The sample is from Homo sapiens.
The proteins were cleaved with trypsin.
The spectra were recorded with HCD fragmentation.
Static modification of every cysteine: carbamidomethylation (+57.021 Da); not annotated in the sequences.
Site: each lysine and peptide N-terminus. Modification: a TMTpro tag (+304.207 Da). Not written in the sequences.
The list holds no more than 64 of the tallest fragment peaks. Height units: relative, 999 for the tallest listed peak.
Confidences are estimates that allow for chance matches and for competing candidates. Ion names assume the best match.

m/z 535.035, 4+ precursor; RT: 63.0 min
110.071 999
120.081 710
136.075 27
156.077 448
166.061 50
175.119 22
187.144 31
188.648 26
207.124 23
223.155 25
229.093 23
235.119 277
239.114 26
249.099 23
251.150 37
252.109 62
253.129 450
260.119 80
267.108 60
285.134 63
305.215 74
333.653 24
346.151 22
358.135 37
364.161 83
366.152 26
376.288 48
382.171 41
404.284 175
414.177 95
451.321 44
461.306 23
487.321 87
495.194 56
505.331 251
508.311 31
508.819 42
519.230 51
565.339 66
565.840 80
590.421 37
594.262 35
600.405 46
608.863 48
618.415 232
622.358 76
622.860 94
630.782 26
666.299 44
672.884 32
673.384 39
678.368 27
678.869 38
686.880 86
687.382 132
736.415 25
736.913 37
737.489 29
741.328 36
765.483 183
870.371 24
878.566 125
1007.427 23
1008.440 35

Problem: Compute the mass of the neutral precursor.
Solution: Using (m/z − 1.00728) × 4, the mass is 2136.111 Da.

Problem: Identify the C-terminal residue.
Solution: Histidine (H)

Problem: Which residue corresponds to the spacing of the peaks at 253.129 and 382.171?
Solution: The separation is 129.042, consistent with glutamate (E) at residue mass 129.043.

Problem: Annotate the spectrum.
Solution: 156.077: y1 | 253.129: y2 | 382.171: y3 | 519.230: y4 | 260.119: y4^2 | 666.299: y5 | 333.653: y5^2 | 404.284: b1 | 505.331: b2 | 618.415: b3 | 765.483: b4 | 878.566: b5 | 508.311: b6^2 | 565.339: b7^2 | 622.358: b8^2 | 686.880: b9^2 | 736.415: b10^2 | 235.119: y2-H2O | 364.161: y3-H2O | 487.321: b2-H2O | 600.405: b3-H2O | 678.368: b9-NH3^2 | 376.288: a1 | 590.421: a3 | 737.489: a4 | 223.155: internal-LH-CO | 229.093: internal-NN | 239.114: internal-HE-CO | 249.099: internal-HE-H2O | 251.150: internal-LH | 252.109: internal-HN | 267.108: internal-HE | 285.134: internal-FH | 358.135: internal-NNE | 366.152: internal-HNN | 414.177: internal-FHE | 495.194: internal-HNNE | 110.071: imm(H) | 120.081: imm(F) | 305.215: intact tag | 565.840: b7^2 13C | 622.860: b8^2 13C | 678.869: b9-NH3^2 13C | 687.382: b9^2 13C | 736.913: b10^2 13C

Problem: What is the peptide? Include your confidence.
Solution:
#1 VTLFLHNNEVFHEPH, high, 99%